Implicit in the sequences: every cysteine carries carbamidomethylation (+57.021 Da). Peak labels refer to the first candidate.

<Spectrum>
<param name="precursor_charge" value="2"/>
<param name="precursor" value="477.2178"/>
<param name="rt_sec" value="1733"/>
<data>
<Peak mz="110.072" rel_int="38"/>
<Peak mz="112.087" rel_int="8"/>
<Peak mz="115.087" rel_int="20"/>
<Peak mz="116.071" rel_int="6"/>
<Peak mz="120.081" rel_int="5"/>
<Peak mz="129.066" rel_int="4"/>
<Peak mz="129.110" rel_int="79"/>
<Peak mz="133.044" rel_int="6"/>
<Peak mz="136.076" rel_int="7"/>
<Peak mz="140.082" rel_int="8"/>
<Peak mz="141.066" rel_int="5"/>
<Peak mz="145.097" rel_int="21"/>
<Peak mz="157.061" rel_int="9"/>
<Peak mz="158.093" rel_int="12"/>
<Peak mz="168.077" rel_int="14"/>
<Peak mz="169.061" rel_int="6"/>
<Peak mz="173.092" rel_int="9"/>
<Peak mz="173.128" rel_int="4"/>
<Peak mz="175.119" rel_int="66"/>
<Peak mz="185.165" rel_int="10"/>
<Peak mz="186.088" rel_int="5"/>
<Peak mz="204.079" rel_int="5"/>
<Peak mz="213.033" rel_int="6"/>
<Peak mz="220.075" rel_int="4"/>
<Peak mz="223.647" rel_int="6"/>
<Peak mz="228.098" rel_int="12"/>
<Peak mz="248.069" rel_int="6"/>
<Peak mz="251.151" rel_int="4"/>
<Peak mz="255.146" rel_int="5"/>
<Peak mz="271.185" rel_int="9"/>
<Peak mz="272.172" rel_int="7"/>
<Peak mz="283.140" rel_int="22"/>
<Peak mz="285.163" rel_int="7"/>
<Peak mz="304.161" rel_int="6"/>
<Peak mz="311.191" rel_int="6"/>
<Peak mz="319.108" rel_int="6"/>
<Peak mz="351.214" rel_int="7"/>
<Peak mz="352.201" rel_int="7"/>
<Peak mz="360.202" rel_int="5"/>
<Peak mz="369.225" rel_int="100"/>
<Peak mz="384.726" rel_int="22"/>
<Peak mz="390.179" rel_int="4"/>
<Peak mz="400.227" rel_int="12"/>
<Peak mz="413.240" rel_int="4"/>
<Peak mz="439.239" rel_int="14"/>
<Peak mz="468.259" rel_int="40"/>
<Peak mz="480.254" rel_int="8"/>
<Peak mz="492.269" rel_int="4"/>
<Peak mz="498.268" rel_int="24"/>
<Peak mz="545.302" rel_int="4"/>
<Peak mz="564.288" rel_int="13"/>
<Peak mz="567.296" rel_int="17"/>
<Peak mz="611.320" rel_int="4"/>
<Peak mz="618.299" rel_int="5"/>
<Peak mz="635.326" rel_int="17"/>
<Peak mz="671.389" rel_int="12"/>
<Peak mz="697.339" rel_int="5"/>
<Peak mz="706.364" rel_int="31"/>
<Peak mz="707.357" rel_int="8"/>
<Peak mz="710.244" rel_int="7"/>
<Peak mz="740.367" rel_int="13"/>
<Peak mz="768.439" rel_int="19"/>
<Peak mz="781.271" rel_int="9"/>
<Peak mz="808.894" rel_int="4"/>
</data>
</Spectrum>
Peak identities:
  175.119 y(1)
  706.364 y(7)
  635.326 y(6)
  564.288 y(5)
  158.093 y(1)-NH3
  112.087 imm R-NH3
  248.069 b(2)
  319.108 b(3)
  133.044 imm C(cam)
  360.202 y(3)
  120.081 imm F
  618.299 y(6)-NH3
  220.075 a(2)
Matches:
1. SCAAGFGQR | 99%
PTMs: only the fixed ones
Molecular formula: C38H60N14O13S
Theoretical neutral mass: 952.4185 Da
Precursor error: +2.7 ppm
Matched intensity: 21%
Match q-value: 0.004
From protein: Dynactin subunit 1 (DCTN1, Q14203)
Position in protein: 1251-1259
Taxon: Homo sapiens
Specificity: one end was not made by the enzyme
Order not shown by the fragments: S1-C2, G5-F6, G7-Q8

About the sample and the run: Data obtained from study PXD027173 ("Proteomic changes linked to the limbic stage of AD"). Organism of origin: Homo sapiens. Experimental condition: material: brain tissue, entorhinal cortex; clinical group: Alzheimer's disease (Braak stage III-IV); extract: NAS-d3 chemical acetylation, unenriched peptides (global proteome and acetylome). For digestion, trypsin was used. Mass spectrometer: Q Exactive HF. Fragmentation method: HCD.